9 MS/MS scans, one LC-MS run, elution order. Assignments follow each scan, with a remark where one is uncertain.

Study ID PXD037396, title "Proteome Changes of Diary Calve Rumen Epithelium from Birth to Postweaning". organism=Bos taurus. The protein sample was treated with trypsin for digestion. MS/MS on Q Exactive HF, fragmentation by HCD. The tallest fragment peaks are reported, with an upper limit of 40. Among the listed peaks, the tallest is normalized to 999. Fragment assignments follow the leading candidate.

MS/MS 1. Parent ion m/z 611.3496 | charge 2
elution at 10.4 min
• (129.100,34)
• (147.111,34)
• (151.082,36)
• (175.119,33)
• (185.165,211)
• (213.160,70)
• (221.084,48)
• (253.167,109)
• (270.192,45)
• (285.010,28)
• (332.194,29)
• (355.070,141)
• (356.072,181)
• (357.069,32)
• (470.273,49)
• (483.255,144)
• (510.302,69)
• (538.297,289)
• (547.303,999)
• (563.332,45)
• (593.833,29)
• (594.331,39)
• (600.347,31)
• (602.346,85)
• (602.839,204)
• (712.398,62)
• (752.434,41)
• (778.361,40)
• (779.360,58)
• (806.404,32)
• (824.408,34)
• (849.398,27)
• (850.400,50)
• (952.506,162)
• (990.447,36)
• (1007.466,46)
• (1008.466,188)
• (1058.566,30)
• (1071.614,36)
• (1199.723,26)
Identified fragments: -
Match: not identified
Precursor neutral mass: 1220.685 Da

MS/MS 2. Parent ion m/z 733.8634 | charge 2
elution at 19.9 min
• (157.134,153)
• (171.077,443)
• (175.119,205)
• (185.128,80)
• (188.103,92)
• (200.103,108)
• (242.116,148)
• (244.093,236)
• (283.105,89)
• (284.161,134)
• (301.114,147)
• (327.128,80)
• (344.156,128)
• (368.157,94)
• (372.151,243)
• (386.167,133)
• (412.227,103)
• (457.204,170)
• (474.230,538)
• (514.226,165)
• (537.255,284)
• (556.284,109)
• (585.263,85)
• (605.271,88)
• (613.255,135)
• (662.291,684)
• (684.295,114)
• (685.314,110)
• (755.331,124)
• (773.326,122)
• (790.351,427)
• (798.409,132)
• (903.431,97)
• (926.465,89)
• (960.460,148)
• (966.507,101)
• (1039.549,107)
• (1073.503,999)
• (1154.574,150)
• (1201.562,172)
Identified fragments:
175.119,y1+
200.103,b2+
966.507,y9+
Match: AQYHTLQAGFSSR via the M+1 peak
Assignment confidence: 40%
Precursor neutral mass: 1465.712 Da (M+1 peak)

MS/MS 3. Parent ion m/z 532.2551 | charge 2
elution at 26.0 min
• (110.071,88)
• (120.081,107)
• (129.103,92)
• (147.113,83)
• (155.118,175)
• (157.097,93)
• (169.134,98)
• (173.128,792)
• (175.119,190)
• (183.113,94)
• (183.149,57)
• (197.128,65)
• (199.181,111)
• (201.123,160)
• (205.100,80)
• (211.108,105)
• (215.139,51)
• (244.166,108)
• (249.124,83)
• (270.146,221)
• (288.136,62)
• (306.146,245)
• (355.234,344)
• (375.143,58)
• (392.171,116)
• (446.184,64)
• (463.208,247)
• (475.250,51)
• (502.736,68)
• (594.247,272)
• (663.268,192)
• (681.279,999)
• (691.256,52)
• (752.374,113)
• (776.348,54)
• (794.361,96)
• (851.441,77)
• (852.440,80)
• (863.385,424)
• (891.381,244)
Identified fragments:
173.128,a2+
175.119,y1+
183.113,b2-H2O+
201.123,b2+
270.146,b3+
375.143,y3-NH3+
392.171,y3+
446.184,y4-NH3+
463.208,y4+
594.247,y5+
663.268,y6-H2O+
681.279,y6+
776.348,y7-H2O+
794.361,y7+
863.385,y8+
Match: SIS[Dehydrated]ISMAGC[Carbamidomethyl]R
Assignment confidence: 80%
Alternative assignments: SISIS[Dehydrated]MAGC[Carbamidomethyl]R (10%)
These differ only in where the modification sits.
Precursor neutral mass: 1062.496 Da

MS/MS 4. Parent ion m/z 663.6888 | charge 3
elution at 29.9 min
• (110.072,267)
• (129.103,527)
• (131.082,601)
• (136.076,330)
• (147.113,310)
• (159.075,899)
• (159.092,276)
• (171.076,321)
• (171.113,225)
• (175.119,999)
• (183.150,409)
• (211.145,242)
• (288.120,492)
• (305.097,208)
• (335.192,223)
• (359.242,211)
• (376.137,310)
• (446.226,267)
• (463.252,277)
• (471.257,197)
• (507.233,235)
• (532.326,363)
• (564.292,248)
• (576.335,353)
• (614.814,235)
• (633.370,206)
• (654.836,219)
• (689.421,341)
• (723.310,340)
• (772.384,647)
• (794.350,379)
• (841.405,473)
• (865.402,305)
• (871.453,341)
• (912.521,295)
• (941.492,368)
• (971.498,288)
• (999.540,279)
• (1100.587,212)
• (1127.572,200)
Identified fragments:
129.103,y1-H2O+
131.082,a2+
147.113,y1+
159.075,b2+
171.076,int ST[Dehydrated]
288.120,b3+
335.192,y3+
446.226,y4-NH3+
463.252,y4+
471.257,int NKEV
576.335,y5+
689.421,y6+
772.384,b7+
871.453,b8+
912.521,y9-H2O+
999.540,y10-H2O+
1100.587,y11-H2O+
Match: SAELNKEVTSST[Dehydrated]ALIQTSK
Assignment confidence: 45%
Alternative assignments: SAELNKEVTSS[Dehydrated]TALIQTSK (25%); SAELNKEVTS[Dehydrated]STALIQTSK (10%); SAELNKEVT[Dehydrated]SSTALIQTSK (10%)
These differ only in where the modification sits.
Precursor neutral mass: 1988.045 Da

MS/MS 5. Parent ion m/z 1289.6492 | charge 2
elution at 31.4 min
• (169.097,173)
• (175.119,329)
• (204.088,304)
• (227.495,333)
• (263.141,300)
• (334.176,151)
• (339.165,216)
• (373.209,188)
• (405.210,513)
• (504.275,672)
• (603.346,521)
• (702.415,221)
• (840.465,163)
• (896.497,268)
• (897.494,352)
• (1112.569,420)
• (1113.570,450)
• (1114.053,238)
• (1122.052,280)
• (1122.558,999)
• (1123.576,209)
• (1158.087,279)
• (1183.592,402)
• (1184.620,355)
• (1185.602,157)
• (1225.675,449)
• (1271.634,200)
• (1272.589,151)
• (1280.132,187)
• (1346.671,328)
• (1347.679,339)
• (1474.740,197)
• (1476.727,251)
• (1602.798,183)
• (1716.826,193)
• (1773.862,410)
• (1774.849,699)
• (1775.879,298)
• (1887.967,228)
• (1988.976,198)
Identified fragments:
169.097,int AP
175.119,y1+
263.141,b2+
334.176,b3+
373.209,int ASTL
405.210,y3+
504.275,y4+
603.346,y5+
702.415,y6+
896.497,y8+
897.494,y8+ isotope
1112.569,y10+
1113.570,y10+ isotope
1122.052,y21++
1122.558,y21++ isotope
1183.592,y11+
1280.132,precursor-NH3++
1346.671,y12+
1347.679,y12+ isotope
1474.740,y13+
1602.798,y14+
1716.826,y15+
1773.862,y16+
Match: VYAPASTLGNQQYASEGHVVVTER via the M+2 peak
Assignment confidence: 95%
Alternative assignments: VYAPASTLGN[Deamidated]QQYASEGHVVVTER via the M+1 peak (5%)
A deamidated peptide is hard to tell from a heavier isotope of the unmodified one.
Modified residues: none
Elemental formula: C112H174N32O38
Explained intensity: 63%
Backbone bonds with an ion: 15 of 23
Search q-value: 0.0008
Precursor neutral mass: 2577.284 Da (M+2 peak)

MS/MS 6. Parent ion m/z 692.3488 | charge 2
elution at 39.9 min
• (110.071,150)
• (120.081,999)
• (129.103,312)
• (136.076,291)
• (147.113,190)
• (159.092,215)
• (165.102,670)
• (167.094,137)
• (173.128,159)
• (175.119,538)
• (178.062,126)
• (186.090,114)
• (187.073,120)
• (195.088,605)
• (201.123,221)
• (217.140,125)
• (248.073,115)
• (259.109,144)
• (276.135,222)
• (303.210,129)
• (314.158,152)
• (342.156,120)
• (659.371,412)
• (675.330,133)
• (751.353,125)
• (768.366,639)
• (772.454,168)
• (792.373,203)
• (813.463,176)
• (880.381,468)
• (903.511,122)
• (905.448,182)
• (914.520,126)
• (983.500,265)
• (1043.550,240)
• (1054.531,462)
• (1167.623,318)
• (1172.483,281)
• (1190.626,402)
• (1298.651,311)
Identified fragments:
120.081,imm F
129.103,y1-H2O+
147.113,y1+
173.128,a2+
201.123,b2+
314.158,b3-H2O+
792.373,y7+
905.448,y8+
Match: VTMFLTDSN[Deamidated]NIK
Assignment confidence: 40%
Alternative assignments: VTMFLTDSNN[Deamidated]IK (25%)
These differ only in where the modification sits.
Precursor neutral mass: 1382.683 Da

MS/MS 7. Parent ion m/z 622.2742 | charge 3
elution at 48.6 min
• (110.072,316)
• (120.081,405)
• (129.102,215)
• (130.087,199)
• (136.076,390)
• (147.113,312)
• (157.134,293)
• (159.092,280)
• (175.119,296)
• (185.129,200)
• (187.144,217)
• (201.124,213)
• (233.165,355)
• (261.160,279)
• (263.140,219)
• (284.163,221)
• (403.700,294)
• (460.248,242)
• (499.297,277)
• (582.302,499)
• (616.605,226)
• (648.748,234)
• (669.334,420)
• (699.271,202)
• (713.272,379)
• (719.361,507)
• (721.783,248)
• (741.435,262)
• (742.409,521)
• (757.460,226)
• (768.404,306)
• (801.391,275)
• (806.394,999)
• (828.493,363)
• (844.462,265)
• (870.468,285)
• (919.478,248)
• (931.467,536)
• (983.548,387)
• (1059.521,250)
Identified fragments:
120.081,imm F
129.102,y1-H2O+
130.087,y1-NH3+
136.076,imm Y
147.113,y1+
159.092,imm W
616.605,precursor-NH3+++
Match: QAWFIENEEQEYIK with a calcium ion in place of two protons (+37.947 Da); the site is not settled
Assignment confidence: 40%
Precursor neutral mass: 1863.801 Da

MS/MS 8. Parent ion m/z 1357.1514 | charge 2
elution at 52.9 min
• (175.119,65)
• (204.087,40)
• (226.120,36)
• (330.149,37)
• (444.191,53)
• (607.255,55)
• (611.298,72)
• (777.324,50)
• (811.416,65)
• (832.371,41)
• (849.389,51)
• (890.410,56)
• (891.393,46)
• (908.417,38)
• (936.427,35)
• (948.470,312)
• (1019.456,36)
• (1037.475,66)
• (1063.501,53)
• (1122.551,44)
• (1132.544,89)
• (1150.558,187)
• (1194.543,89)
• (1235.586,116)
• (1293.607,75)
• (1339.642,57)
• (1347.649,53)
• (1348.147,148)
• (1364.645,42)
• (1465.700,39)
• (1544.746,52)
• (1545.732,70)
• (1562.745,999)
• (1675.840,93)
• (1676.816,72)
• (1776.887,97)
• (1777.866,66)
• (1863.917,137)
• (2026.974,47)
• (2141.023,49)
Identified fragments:
175.119,y1+
226.120,b2-NH3+
330.149,int PMT
444.191,int NPMT
607.255,int PMTNY
611.298,y5+
811.416,y7+
832.371,b7-NH3+
849.389,b7+
936.427,b8+
948.470,y8+
1019.456,b9-H2O+
1037.475,b9+
1063.501,y9+
1132.544,b10-H2O+
1150.558,b10+
1194.543,y10+
1235.586,y22++
1293.607,y11+
1347.649,precursor-H2O++
1348.147,precursor-NH3++
1364.645,y12+
1465.700,y13+
1544.746,y14-H2O+
1545.732,y14-NH3+
1562.745,y14+
1675.840,y15+
1776.887,y16+
1863.917,y17+
2026.974,y18+
2141.023,y19+
Match: KNPMTNYSTIPTAVMDHSISAFMR via the M+1 peak
Assignment confidence: 99%
Modified residues: none
Elemental formula: C117H186N32O36S3
Explained intensity: 88%
Backbone bonds with an ion: 16 of 23
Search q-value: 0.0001
Precursor neutral mass: 2712.288 Da (M+1 peak)

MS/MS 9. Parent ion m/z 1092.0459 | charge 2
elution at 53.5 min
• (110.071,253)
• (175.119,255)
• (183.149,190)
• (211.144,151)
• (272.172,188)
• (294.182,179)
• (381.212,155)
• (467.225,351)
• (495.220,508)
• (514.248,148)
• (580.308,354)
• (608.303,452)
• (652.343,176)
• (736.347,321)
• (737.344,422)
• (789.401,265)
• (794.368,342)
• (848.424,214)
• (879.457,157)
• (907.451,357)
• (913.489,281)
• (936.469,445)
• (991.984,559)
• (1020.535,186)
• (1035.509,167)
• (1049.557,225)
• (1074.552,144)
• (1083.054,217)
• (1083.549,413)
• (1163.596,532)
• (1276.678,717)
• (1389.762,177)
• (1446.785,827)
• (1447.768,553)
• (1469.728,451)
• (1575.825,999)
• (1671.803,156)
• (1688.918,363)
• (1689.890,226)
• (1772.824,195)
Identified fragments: -
Match: unknown
Precursor neutral mass: 2182.077 Da